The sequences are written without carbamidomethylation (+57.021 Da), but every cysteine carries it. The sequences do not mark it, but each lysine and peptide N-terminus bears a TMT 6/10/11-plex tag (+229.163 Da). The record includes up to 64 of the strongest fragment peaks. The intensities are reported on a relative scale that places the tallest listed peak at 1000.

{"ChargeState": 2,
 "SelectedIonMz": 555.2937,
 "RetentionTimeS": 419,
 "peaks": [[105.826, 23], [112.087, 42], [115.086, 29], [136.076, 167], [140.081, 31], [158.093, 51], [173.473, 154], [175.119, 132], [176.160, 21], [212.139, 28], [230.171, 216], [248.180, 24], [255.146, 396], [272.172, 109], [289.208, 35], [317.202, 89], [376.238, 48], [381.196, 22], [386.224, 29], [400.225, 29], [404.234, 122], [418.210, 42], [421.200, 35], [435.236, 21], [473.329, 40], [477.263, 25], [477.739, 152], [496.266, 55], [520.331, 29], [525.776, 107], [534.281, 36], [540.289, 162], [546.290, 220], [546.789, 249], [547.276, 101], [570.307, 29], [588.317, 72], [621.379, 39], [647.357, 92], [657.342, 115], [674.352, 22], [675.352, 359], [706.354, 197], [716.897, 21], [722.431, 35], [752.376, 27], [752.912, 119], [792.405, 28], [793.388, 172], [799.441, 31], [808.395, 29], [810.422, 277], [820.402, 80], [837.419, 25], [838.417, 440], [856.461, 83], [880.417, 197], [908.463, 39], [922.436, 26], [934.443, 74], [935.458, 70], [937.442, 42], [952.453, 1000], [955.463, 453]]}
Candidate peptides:
- SSPSSYPR | 0.99
Modifications: only the fixed ones | Elemental formula: C45[13C]4H77N12[15N]O16 | Intensity explained: 52% | Bond coverage: 6 of 7 | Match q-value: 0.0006 | Protein: VPS10 domain-containing protein (CHLRE_16g662250v5, A0A2K3CTL8) | Order not fixed by the main ion series: P3-S4
Annotated peaks: 838.42 b6; 255.15 y2-NH3; 675.35 b5; 810.42 a6; 546.79 prec-H2O++ M+1; 546.29 prec-H2O++; 230.17 intact tag; 706.35 y6; 793.39 y7; 136.08 Y immonium; 175.12 y1; 404.23 b2; 657.34 b5-H2O; 272.17 y2; 647.36 a5; 317.20 b1; 820.40 b6-H2O; 588.32 b4; 158.09 y1-NH3; 376.24 a2; 418.21 y3-NH3; 112.09 R-NH3 immonium; 289.21 a1; 386.22 b2-H2O; 570.31 b4-H2O; 435.24 y3

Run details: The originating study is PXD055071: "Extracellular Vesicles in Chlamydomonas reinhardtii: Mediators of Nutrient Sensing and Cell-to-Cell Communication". In terms of species, the sample is from Chlamydomonas reinhardtii. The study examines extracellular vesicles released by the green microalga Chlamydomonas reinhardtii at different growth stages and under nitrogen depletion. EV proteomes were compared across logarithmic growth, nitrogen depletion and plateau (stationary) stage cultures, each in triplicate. The sample: material: extracellular vesicles from culture medium. The peptides come from proteins digested with trypsin. Fragmentation: HCD; instrument: Orbitrap Fusion.